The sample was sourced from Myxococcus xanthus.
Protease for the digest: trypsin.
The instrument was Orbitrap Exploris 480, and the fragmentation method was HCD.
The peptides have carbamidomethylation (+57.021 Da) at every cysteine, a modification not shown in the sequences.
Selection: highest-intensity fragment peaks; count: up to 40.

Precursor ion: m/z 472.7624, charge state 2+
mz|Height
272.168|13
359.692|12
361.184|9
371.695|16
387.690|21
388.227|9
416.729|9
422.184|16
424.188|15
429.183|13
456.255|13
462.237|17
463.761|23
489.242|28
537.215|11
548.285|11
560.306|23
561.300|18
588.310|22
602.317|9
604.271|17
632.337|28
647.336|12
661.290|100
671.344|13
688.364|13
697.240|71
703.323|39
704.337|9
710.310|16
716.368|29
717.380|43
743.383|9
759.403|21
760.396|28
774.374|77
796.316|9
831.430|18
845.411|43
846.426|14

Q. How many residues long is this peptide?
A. Number of residues: 9.

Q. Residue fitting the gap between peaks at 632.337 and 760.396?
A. Observed 128.059, residue mass 128.059, matched to glutamine (Q).

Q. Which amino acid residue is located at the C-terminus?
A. R (arginine).

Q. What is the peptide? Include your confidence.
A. LAQAVDATR
Certainty: almost certain, 99%

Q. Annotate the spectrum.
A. y7 at 760.40; y6 at 632.34; precursor-H2O 2+ at 463.76; y5 at 561.30; y8 at 831.43; y7-H2O 2+ at 371.70